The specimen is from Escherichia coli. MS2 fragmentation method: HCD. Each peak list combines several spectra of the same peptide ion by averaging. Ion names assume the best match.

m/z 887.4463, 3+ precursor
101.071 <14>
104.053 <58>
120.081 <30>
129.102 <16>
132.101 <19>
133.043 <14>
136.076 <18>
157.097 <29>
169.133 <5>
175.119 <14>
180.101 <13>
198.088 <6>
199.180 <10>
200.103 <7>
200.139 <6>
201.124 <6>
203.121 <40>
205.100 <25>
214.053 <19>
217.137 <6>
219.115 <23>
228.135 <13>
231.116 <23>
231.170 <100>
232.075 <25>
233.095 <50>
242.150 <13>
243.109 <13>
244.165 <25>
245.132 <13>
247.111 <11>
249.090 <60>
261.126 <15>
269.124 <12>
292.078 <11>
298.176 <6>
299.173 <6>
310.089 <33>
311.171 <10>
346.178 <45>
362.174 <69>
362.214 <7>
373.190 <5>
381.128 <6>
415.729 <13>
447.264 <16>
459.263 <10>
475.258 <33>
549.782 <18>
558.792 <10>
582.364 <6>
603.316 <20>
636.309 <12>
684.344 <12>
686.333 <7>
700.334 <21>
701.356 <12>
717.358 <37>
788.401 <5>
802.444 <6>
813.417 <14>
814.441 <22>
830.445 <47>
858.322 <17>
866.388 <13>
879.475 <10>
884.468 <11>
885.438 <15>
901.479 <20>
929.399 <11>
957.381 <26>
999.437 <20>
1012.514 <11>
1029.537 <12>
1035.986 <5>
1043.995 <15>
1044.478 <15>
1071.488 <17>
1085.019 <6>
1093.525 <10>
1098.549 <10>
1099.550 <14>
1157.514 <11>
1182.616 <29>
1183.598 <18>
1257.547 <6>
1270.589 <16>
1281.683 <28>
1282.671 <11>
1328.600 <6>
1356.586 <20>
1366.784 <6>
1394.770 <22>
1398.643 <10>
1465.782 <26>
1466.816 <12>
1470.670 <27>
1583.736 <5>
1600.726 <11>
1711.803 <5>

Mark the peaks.
132.101: y1; 231.170: y2; 362.214: y3; 249.090: b2; 362.174: b3; 475.258: b4; 603.316: b5; 717.358: b6; 830.445: b7; 901.479: b8; 1029.537: b9; 1043.995: b18^2; 1093.525: b19^2; 298.176: b3-CH4SO; 700.334: b6-NH3; 813.417: b7-NH3; 1012.514: b9-NH3; 1099.550: b10-NH3; 1282.671: b12-H2O; 447.264: a4; 802.444: a7; 299.173: internal-NIA; 373.190: internal-C[Carbamidomethyl]VL; 101.071: imm Q; 104.053: imm M; 133.043: imm C(cam); 136.076: imm Y

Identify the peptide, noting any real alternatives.
TM[Oxidation]LLQNIAQSIAYNHPDC[Carbamidomethyl]VLMVL - 99%

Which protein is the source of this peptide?
Transcription termination factor Rho (rho, P0AG30), residues 185 to 207.

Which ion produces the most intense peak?
The signal at m/z 231.170 is annotated y2: the last 2 residues (VL), charge 1+.

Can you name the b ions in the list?
b2, b3, b4, b5, b6, b7, b8, b9, b18 and b19.